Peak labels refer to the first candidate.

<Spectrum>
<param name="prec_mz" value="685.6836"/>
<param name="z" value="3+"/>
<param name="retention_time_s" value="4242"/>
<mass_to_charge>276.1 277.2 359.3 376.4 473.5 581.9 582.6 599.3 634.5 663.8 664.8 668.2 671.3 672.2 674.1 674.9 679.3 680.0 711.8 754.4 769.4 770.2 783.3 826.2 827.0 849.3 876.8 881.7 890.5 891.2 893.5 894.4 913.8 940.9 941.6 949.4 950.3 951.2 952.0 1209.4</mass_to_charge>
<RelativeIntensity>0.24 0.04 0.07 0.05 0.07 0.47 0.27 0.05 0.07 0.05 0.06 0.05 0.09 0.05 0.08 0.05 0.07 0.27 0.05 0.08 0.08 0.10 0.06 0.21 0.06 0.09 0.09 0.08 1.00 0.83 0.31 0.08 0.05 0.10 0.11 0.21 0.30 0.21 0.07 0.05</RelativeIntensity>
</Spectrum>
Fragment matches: 276.1 y2 +TR, 581.9 y8++, 668.2 y10++ +GD, 783.3 y13++ +GSS, 849.3 y14++ +M, 359.3 b1 +(+229.16)-E, 634.5 b4 +MGS, 893.5 b7 +SGD, 769.4 b11++, 826.2 b12++ +L, 890.5 b13++ +E, 940.9 b14++ +T, 680.0 precursor-H2O+++, 894.4 b7 isotope
Sequence: (+229.16)-EMGSSGDK(+229.16)DTALETR (0.99)
Modifications: a TMT 6/10/11-plex tag on the N-terminus and a TMT 6/10/11-plex tag on K8
Formula: C78[13C]8H145N21[15N]2O32S
Backbone bonds with an ion: 9 of 14
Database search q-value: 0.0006
From protein: Bifunctional purine biosynthesis protein ATIC (ATIC, A0A671X2J0)
Protein's organism: Sparus aurata
Precursor neutral mass: 2054.029 Da

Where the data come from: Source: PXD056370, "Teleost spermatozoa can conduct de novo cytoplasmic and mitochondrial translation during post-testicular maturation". Biological source: Sparus aurata. The proteins had been digested by trypsin. The data were collected using CID fragmentation. Low-resolution MS/MS; allow 0.5 m/z on fragment masses.